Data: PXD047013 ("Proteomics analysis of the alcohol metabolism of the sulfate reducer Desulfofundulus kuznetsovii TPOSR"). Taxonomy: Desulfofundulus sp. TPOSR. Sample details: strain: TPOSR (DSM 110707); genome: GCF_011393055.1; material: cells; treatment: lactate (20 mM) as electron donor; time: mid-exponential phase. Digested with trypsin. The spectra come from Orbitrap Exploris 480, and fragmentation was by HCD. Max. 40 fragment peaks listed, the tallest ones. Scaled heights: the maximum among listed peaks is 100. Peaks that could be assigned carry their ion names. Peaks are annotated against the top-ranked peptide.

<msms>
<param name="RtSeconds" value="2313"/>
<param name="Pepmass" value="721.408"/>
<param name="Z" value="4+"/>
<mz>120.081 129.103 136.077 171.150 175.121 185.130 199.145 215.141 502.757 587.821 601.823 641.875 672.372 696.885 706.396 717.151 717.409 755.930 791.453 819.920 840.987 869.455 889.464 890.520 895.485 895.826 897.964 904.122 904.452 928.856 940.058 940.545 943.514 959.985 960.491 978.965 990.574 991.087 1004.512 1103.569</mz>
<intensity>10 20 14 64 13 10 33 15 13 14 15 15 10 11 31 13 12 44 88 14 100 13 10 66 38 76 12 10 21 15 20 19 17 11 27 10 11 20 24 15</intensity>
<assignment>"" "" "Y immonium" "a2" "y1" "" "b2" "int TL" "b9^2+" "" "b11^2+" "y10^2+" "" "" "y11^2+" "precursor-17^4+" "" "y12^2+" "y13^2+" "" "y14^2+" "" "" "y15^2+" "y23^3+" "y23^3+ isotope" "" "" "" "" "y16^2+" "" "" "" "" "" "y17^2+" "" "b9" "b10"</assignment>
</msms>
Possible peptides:
  VVSDKMDKTVVVAVETLVRHPLYQR	90%
Modifications: none; Molecular formula: C128H216N36O37S; Explained intensity: 71%; Cleavages seen: 10 of 24; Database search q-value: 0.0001; Protein match: Small ribosomal subunit protein uS17 (rpsQ, A0A1M6G8N6); Protein positions: 14-38; Precursor neutral mass: 2881.603 Da; Residues whose order the peaks leave open: S3-K8, T16-Q24